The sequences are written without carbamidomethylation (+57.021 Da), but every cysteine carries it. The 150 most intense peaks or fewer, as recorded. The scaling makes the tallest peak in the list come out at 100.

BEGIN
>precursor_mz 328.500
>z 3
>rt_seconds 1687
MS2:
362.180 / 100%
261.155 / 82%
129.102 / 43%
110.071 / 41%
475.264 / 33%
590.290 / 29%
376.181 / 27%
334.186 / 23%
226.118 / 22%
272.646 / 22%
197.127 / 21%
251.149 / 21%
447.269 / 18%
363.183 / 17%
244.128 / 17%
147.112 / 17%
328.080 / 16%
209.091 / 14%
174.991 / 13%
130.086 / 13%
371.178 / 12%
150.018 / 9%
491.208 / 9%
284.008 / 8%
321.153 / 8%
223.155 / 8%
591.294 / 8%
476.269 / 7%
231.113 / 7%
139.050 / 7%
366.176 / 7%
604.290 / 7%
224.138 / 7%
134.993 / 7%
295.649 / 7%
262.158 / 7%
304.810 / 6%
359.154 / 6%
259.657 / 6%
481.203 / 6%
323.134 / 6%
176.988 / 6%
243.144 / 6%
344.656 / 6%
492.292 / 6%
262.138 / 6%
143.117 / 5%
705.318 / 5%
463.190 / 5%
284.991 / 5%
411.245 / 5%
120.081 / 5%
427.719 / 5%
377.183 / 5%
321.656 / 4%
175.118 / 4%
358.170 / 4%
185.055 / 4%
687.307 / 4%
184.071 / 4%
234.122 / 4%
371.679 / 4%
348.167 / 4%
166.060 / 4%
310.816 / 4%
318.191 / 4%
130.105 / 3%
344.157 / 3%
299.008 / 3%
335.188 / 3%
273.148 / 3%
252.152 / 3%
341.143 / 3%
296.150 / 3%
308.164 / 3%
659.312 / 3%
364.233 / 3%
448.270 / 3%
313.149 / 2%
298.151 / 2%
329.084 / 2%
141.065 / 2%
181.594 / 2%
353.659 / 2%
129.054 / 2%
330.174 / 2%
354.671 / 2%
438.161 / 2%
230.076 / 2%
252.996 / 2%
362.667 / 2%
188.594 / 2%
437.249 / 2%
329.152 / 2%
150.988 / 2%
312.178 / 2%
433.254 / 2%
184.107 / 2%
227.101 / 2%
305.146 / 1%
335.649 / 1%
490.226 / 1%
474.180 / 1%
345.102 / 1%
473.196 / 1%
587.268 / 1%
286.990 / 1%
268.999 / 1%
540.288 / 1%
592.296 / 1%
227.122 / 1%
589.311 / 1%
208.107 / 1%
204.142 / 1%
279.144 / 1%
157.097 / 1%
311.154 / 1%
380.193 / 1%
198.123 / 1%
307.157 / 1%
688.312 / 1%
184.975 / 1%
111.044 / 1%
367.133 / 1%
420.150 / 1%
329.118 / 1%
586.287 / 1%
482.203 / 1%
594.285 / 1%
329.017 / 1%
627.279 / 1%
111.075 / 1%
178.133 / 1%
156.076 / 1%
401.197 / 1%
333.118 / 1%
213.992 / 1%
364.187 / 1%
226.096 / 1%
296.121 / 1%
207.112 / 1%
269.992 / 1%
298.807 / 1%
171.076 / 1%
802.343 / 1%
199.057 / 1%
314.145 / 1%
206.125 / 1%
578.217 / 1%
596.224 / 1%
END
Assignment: ELHLDN(deam)NK
ID confidence: 0.90
Mods: deamidation on N6 | Chemical formula: C41H66N12O16 | Bonds covered: 7 of 7
Ions assigned: 110.071 [immonium H], 111.075 [immonium H+i], 129.102 [y1-18], 130.086 [y1-17], 130.105 [y1-18+i], 147.112 [y1], 181.594 [b3-18(2+)], 188.594 [y3(2+)], 223.155 [int(LH-28)], 230.076 [int(N(deam)N)], 243.144 [y2-18], 244.128 [y2-17], 251.149 [int(LH)], 252.152 [int(LH)+i], 261.155 [y2], 262.158 [y2+i], 295.649 [b5-18(2+)], 296.150 [b5-18(2+)+i], 345.102 [int(DN(deam)N)], 358.170 [y3-18], 359.154 [y3-17], 362.180 [b3-18], 362.667 [y6-17(2+)], 363.183 [b3-18+i], 364.187 [b3-18+2i], 364.233 [int(LHL)], 366.176 [int(HLD)], 371.178 [y6(2+)], 371.679 [y6(2+)+i], 376.181 [y3], 377.183 [y3+i], 380.193 [b3], 427.719 [y7(2+)], 473.196 [y4-18], 474.180 [y4-17], 475.264 [b4-18], 476.269 [b4-18+i], 481.203 [int(HLDN(deam))], 482.203 [int(HLDN(deam))+i], 491.208 [y4], 587.268 [y5-17], 590.290 [b5-18], 591.294 [b5-18+i], 592.296 [b5-18+2i], 604.290 [y5], 705.318 [b6-18]

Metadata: This sample is of Homo sapiens origin. Proteins were digested with trypsin. The technique used to fragment the peptides was HCD.